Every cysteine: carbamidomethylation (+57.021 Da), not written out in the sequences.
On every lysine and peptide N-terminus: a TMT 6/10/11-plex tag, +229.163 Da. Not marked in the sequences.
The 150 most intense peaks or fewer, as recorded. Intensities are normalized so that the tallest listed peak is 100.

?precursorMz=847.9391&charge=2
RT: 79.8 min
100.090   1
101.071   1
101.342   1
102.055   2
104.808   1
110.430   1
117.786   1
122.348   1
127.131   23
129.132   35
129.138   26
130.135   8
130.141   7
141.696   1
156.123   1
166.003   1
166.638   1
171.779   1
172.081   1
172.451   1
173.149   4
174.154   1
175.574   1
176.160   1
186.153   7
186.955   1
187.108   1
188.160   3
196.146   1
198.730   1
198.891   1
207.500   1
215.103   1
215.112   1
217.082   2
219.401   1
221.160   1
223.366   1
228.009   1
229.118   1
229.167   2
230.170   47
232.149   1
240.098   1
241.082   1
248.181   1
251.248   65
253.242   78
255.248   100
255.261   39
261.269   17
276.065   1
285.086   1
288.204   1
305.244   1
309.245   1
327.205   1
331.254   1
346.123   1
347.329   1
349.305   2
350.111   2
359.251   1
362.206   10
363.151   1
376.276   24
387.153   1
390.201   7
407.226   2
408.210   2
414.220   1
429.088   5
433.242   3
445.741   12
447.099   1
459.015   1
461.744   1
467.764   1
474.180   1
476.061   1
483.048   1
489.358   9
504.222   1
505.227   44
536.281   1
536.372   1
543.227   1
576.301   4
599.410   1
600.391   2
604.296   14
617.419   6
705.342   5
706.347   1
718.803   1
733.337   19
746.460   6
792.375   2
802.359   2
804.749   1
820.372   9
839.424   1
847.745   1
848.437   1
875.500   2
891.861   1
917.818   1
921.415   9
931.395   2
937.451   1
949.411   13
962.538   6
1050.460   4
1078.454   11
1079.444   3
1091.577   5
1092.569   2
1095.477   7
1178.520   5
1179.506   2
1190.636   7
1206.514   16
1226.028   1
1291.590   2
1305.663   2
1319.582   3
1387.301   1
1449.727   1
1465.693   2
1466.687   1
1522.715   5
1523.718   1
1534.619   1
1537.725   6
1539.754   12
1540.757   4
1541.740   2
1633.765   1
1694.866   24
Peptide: CDVESEEQIK (prob. 0.99)
PTMs: only the fixed ones | Theoretical neutral mass: 1693.8598 Da | Mass error: +2.2 ppm | Cleavages seen: 9 of 9 | Protein match: 15-hydroxyprostaglandin dehydrogenase [NAD(+)] (A0A3Q2EKM4) | Position in protein: 63-72 | Taxon: Cyprinodon variegatus | Neutral mass: 1693.864 Da | Order taken from the database: none
Interpreted peaks: 230.17 = cleaved tag | 505.23 = b2 | 129.13 = reporter | 129.14 = reporter | 1694.87 = precursor | 376.28 = y1 | 127.13 = reporter | 733.34 = b4 | 1206.51 = b8 | 604.30 = b3 | 949.41 = b6 | 1078.45 = b7 | 362.21 = a1 | 820.37 = b5 | 489.36 = y2 | 921.42 = a6 | 130.14 = reporter | 1190.64 = y8 | 130.14 = reporter | 390.20 = b1 | 617.42 = y3 | 746.46 = y4 | 962.54 = y6 | 705.34 = a4 | 1178.52 = a8 | 1091.58 = y7 | 1050.46 = a7 | 576.30 = a3 | 802.36 = b5-H2O | 600.39 = y3-NH3 | 1305.66 = y9 | 875.50 = y5 | 792.38 = a5 | 931.40 = b6-H2O | 102.06 = imm(E) | 101.07 = imm(Q) | 346.12 = ESE internal | 599.41 = y3-H2O | 474.18 = SEEQ internal | 839.42 = precursor-NH3++ | 387.15 = EEQ internal | 359.25 = y1-NH3 | 706.35 = a4 13C

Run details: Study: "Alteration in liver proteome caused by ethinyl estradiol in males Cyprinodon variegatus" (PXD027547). Organism(s): Cyprinodon variegatus. The sample: run type: fraction series; material: liver; sex: male; TMT mix: 5 ethinyl estradiol 100 ng/L pools and 5 solvent control (DMSO) pools; time: 7 days exposure. The proteins underwent trypsin digestion. Instrument for these spectra: LTQ Orbitrap Elite.